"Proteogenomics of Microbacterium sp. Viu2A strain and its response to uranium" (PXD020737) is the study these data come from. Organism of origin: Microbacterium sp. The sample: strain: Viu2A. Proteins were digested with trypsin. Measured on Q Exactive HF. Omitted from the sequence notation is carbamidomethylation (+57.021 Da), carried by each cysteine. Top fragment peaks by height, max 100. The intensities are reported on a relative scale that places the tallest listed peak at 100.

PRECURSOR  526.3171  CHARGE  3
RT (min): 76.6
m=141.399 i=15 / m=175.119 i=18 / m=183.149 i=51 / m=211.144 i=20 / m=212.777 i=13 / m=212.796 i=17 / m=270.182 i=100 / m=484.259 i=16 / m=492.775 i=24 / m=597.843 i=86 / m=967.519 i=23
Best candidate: LGVIPIPTNRPMIR
Est. probability: 90%
Runners-up: none found
PTMs: none
Backbone bonds with an ion: 4 of 13
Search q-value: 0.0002
Source protein: Protein translocase subunit SecA (secA, A0AAJ5V9M0)
Precursor neutral mass: 1575.929 Da
Residues whose order the peaks leave open: L1-V3, P5-I6, P7-I13
Fragment assignments: 175.12 -> y1, 492.78 -> y8^2+, 597.84 -> y10^2+, 270.18 -> b3, 967.52 -> y8-NH3, 484.26 -> y8-NH3^2+, 183.15 -> internal IP-CO, 211.14 -> internal IP